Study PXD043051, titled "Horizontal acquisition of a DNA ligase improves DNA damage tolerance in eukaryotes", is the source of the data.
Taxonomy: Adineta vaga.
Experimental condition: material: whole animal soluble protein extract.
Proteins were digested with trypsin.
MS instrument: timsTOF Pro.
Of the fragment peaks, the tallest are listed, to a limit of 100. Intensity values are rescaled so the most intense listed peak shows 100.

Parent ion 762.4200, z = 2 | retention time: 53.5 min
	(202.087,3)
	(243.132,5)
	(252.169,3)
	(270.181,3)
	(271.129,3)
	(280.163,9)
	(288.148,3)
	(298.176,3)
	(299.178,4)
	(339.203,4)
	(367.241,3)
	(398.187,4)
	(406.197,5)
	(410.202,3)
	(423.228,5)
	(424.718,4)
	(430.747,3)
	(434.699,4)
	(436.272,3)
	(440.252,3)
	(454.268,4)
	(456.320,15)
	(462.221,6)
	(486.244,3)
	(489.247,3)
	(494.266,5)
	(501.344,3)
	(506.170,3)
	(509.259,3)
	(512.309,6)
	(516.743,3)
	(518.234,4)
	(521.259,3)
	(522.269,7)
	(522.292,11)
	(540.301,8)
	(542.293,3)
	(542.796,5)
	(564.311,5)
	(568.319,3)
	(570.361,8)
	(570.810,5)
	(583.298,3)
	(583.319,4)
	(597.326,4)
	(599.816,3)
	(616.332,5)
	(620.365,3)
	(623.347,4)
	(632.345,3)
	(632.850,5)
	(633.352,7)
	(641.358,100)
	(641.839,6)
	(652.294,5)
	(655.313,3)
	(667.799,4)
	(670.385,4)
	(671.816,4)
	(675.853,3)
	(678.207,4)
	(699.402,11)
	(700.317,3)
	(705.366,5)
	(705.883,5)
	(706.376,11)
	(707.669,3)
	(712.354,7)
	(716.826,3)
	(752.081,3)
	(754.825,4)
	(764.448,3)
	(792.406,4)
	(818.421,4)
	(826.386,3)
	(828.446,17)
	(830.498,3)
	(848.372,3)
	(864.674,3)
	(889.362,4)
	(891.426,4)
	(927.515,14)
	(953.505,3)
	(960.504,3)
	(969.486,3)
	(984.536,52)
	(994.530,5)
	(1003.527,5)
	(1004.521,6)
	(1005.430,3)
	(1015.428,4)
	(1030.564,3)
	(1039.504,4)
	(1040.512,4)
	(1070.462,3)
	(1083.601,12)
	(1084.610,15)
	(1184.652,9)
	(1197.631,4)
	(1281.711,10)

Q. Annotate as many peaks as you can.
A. [(641.358, "y(12)^2"), (984.536, "y(9)"), (828.446, "y(7)"), (1084.610, "y(10) iso1"), (456.320, "y(4)"), (927.515, "y(8)"), (1083.601, "y(10)"), (522.292, "b(5)-H2O"), (699.402, "y(6)"), (1281.711, "y(12)"), (1184.652, "y(11)"), (280.163, "int(PTV-H2O)"), (570.361, "y(5)"), (540.301, "b(5)"), (633.352, "y(12)-NH3^2 iso1"), (512.309, "a(5)"), (243.132, "b(2)"), (632.850, "y(12)-NH3^2"), (423.228, "b(4)-H2O"), (705.883, "y(13)^2"), (454.268, "int(PTVGV)"), (597.326, "b(6)"), (298.176, "int(PTV)"), (632.345, "y(12)-H2O^2")]

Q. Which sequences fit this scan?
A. IEPTVGVEENPLVK
Estimated confidence: 0.99
Alternatives: n/a

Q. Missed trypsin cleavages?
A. None were missed.